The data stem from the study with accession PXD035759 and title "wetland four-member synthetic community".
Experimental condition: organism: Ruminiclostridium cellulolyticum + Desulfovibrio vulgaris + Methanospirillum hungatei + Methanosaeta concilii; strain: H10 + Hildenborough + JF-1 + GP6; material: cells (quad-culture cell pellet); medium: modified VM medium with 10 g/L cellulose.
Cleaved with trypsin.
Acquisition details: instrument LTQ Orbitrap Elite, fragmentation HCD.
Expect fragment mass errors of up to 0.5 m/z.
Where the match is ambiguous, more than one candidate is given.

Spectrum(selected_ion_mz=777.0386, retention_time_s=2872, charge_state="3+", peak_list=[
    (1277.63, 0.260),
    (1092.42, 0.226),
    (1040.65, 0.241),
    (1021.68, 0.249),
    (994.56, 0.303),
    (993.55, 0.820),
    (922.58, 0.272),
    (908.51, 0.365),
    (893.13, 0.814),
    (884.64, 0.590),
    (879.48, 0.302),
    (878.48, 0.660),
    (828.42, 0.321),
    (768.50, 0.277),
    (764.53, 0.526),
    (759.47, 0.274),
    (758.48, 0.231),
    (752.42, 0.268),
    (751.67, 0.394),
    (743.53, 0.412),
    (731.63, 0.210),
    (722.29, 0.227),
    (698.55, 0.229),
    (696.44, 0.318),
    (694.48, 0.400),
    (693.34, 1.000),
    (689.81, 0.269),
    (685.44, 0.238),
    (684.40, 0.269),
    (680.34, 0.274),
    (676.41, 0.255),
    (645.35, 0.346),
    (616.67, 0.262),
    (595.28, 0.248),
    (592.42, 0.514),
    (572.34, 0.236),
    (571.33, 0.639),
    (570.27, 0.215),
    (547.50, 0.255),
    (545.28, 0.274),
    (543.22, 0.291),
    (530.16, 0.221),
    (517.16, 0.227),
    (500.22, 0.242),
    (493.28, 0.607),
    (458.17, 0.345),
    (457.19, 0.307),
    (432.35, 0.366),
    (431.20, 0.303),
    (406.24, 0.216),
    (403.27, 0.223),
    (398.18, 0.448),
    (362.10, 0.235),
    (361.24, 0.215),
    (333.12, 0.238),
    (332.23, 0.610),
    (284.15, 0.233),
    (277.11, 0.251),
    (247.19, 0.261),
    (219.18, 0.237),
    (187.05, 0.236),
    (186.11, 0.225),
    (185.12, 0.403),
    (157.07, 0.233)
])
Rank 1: IAFVNPADVM[Oxidation]DFDNATVSSTAK (99%)
Modified residues: oxidation on M10 | Elemental formula: C101H157N25O36S | Error: -0.2 ppm | Matched intensity: 47% | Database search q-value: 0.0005
Assignments:
  157.07 a2+
  185.12 b2+
  247.19 y5++
  332.23 b3+
  403.27 a4+
  406.24 y4+
  431.20 b4+
  493.28 y5+
  545.28 b5+
  592.42 y6+
  595.28 b11++
  676.41 y7-NH3+
  693.34 y7+
  694.48 y7+ iso1
  696.44 b7-NH3+
  751.67 y14++
  764.53 y8+
  828.42 b8+
  878.48 y9+
  879.48 y9+ iso1
  893.13 y17++
  993.55 y10+
  994.56 y10+ iso1
  1092.42 b21++